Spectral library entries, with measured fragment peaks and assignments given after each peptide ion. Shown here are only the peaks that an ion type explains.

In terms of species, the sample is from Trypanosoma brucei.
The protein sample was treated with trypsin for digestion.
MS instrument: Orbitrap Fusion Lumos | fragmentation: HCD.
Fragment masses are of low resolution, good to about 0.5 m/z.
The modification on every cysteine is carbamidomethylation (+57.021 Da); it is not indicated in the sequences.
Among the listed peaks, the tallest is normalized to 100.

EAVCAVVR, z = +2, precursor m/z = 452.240
102.17 = 10 a1, 158.13 = 11 y1-NH3, 173.11 = 37 a2, 175.19 = 46 y1, 183.13 = 17 b2-H2O, 201.17 = 31 b2, 257.17 = 16 y2-NH3, 274.24 = 19 y2, 282.20 = 6 b3-H2O, 356.27 = 6 y3-NH3,
373.31 = 28 y3, 374.30 = 6 y3 isotope, 427.31 = 3 y4-NH3, 444.37 = 60 y4, 445.35 = 13 y4 isotope, 513.37 = 4 b5-H2O, 586.38 = 4 y5-H2O, 587.35 = 8 y5-NH3, 588.34 = 3 y5-NH3 isotope, 604.39 = 100 y5,
605.35 = 29 y5 isotope, 703.47 = 27 y6, 704.47 = 9 y6 isotope, 774.44 = 5 y7
Estimated confidence: secure

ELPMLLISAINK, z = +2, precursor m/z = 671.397
129.12 = 19 y1-H2O, 147.09 = 15 y1, 215.15 = 100 a2, 225.16 = 10 b2-H2O, 243.10 = 24 b2, 261.14 = 52 y2, 322.19 = 29 b3-H2O, 340.20 = 13 b3, 357.26 = 14 y3-NH3, 374.26 = 24 y3,
427.29 = 23 y4-H2O, 445.24 = 27 y4, 453.29 = 19 b4-H2O, 471.30 = 13 b4, 532.38 = 60 y5, 533.37 = 15 y5 isotope, 550.51 = 28 y10^2+, 566.30 = 10 b5-H2O, 584.41 = 9 b5, 645.47 = 68 y6,
646.41 = 22 y6 isotope, 758.54 = 69 y7, 759.48 = 24 y7 isotope, 871.67 = 78 y8, 872.62 = 32 y8 isotope, 1002.68 = 41 y9, 1003.68 = 19 y9 isotope, 1099.75 = 32 y10, 1100.75 = 18 y10 isotope
Estimated confidence: secure

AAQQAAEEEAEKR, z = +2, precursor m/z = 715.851
143.08 = 23 b2, 175.14 = 42 y1, 271.18 = 29 b3, 303.27 = 27 y2, 382.19 = 21 b4-NH3, 399.25 = 20 b4, 432.25 = 11 y3, 453.22 = 13 b5-NH3, 470.17 = 20 b5, 503.32 = 20 y4,
632.44 = 23 y5, 633.43 = 10 y5 isotope, 680.54 = 15 y12^2+, 761.41 = 41 y6, 762.30 = 13 y6 isotope, 890.51 = 48 y7, 891.49 = 23 y7 isotope, 961.55 = 91 y8, 962.53 = 37 y8 isotope, 1032.61 = 100 y9,
1033.56 = 49 y9 isotope, 1143.59 = 21 y10-NH3, 1144.60 = 11 y10-NH3 isotope, 1160.63 = 46 y10, 1161.69 = 33 y10 isotope, 1271.65 = 10 y11-NH3
Estimated confidence: secure